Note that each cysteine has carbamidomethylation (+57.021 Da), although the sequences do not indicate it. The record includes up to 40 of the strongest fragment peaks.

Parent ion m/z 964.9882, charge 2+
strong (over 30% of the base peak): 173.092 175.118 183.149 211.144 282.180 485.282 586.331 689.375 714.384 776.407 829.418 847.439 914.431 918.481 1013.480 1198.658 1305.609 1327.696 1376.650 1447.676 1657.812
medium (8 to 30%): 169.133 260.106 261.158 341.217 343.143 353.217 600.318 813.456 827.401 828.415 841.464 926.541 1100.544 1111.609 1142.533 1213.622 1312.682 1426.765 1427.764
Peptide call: SALPIAAYQ[+0.9840]VSGEYSMIK
Estimated confidence: 90%
Molecular formula: C87H137N19O28S
Calculated monoisotopic mass: 1927.9601 Da
Precursor mass error: +0.9 ppm
Intensity explained: 26%
Bonds covered: 8 of 17
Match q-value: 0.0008
Measured neutral mass: 1927.962 Da
Order not shown by the fragments: S1-L3, P4-I5, G12-K18
Assigned peaks: int ALP 282.180; int PIAA 353.217; y7 827.401; y15++ 829.418; y8 914.431; y9 1013.480; y10 1142.533; y11 1305.609; y12 1376.650; y13 1447.676; y15 1657.812

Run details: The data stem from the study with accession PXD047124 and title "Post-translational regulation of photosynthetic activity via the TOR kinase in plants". Sample organism: Nicotiana benthamiana. Sample details: material: leaf; treatment: AZD-8055 (TOR inhibitor); dose: 10 µM. The protein sample was treated with trypsin for digestion. Instrument = Q Exactive; fragmentation = HCD.